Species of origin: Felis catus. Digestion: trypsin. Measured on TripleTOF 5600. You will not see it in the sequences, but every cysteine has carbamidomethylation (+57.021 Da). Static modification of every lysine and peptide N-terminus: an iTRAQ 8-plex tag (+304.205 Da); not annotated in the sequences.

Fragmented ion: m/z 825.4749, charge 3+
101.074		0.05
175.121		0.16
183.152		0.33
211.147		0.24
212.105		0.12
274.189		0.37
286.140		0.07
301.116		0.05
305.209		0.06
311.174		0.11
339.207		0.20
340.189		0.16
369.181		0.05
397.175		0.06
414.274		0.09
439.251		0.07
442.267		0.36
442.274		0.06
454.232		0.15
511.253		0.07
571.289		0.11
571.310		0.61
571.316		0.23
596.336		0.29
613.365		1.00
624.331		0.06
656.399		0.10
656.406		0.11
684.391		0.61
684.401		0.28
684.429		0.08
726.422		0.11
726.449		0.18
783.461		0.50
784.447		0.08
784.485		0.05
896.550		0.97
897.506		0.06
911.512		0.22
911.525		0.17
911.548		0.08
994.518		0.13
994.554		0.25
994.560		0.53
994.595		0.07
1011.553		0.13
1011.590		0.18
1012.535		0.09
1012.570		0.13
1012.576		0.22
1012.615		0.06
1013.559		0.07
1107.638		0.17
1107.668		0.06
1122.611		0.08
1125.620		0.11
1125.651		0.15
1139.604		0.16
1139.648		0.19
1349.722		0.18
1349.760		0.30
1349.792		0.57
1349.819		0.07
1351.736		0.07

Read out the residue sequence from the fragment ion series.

The neutral mass of the precursor (m/z 825.4749, 3+) is 2473.403 Da.

y series (read from the C-terminus; start 19.018, water plus a proton):
y1 175.121: +156.103 = R
y2 274.189: +99.068 = V
y(n) 613.365: +339.176 = a gap (residues unknown)
y(n) 726.449: +113.084 = L/I
y(n) 896.550: +170.101 = a gap consistent with A + V, or G + L/I
y(n) 1011.590: +115.040 = D
y(n) 1139.648: +128.058 = Q
y(n) 1349.792: +210.144 = a gap consistent with L/I + P
Last y -> MH+ (whole peptide): 1124.62 = a gap (residues unknown)

b series, read from the N-terminus, starting from a proton (1.007):
b1 442.274: +441.267 = H with the terminal +304.21
b2 571.316: +129.042 = E
b3 684.401: +113.085 = L/I
b4 783.461: +99.060 = V
b5 911.525: +128.064 = Q
b6 1012.570: +101.045 = T
b7 1125.651: +113.081 = L/I

Partial sequence: HELVQTL[gap 210.144]QD[gap 170.101]L[gap 339.176]VR. Any L could be I.

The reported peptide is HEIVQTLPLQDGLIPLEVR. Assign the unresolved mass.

210.144 Da is PL, whose residues add up to 210.137.
170.101 Da is GL, whose residues add up to 170.106.
339.176 Da is PLE, whose residues add up to 339.179.
Total: 2473.421 Da calculated, 2473.403 Da from the precursor.

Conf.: firm
Fragment matches:
613.365  y5
896.550  y8
1349.792  y12
994.560  b6-H2O
783.461  b4
274.189  y2
442.267  internal-IVQT
183.152  internal-LP-CO
596.336  y5-NH3
684.401  b3
994.554  y9-NH3
211.147  internal-LP
571.316  b2
1139.648  y10
726.449  y6
1011.590  y9
911.525  b5
1107.638  b7-H2O
340.189  internal-PLE
175.121  y1
454.232  internal-PLQD
1125.651  b7
1012.570  b6
656.406  a3
414.274  a1
1122.611  y10-NH3
511.253  internal-PLQDG
286.140  internal-DGL
442.274  b1
301.116  internal-QDG